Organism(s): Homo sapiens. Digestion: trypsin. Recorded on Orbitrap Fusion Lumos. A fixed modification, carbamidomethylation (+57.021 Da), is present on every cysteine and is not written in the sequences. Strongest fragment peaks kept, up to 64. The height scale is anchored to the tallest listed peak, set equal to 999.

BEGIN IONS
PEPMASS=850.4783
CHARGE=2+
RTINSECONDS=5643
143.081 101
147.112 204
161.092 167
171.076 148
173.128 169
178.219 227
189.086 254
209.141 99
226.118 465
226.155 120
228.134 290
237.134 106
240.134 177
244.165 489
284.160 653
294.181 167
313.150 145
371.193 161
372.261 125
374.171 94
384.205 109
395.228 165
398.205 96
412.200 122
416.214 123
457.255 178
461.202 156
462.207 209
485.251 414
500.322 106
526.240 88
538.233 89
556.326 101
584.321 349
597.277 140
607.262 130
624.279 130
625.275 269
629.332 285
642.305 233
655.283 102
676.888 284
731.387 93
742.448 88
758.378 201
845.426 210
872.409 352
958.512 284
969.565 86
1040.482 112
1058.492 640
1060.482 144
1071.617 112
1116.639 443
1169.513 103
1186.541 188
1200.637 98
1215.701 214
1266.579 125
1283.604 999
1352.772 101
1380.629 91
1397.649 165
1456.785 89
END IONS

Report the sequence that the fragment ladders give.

Precursor at m/z 850.4783 and 2+, hence neutral mass 1698.942 Da.

y fragments, read from the C-terminus, starting with one water and one proton (19.018):
y1 147.112: +128.094 = K
y2 244.165: +97.053 = P
y3 372.261: +128.096 = K
y4 500.322: +128.061 = Q
y6 742.448: +242.126 = maybe E + L/I, or K + N; order not shown
y8 969.565: +227.117 = maybe L/I + N, or Q + V; order not shown
y9 1116.639: +147.074 = F
y10 1215.701: +99.062 = V
y11 1352.772: +137.071 = H
Gap between the last y ion and the whole peptide (MH+): 347.18 = a stretch of undetermined residues

The b ions, taken from the N-terminus, build up from a proton (1.007):
b(n) 485.251: +484.244 = a stretch of undetermined residues
b(n) 584.321: +99.070 = V
b(n) 731.387: +147.066 = F
b(n) 845.426: +114.039 = N
b(n) 958.512: +113.086 = L/I
b(n) 1200.637: +242.125 = maybe E + L/I, or K + N; order not shown
b(n) 1456.785: +256.148 = maybe K + Q; order not shown
How far from the last b ion to MH+ minus water? 225.15 = maybe K + P; order not shown

These singly charged ions give only part of the sequence: [347.18]HVFNL[242.125]QKPK. I and L are not distinguished.

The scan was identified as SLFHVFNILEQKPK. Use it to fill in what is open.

347.18 = SLF (calculated 347.185)
242.125 = LE (calculated 242.127)
Peptide mass: 1698.946 Da (calculated).

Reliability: 99%
Fragment assignments:
y1: 147.11
a2: 173.13
y2-18: 226.16
y2: 244.17
LEQ internal: 371.19
y3: 372.26
FHV internal: 384.21
a4: 457.26
b4: 485.25
y4: 500.32
a5: 556.33
b5: 584.32
y11^2: 676.89
b6: 731.39
y6: 742.45
b7: 845.43
b8: 958.51
y8: 969.57
b9: 1071.62
y9: 1116.64
b10: 1200.64
y10: 1215.70
y11: 1352.77
b12: 1456.79
Probably co-isolated: STLNPQWNESFTFK/2 at m/z 849.91, with b2 189.09, y2 294.18, y3 395.23, b4 416.21, y5 629.33, y7 872.41, y8 1058.49, y10 1283.60, y11 1397.65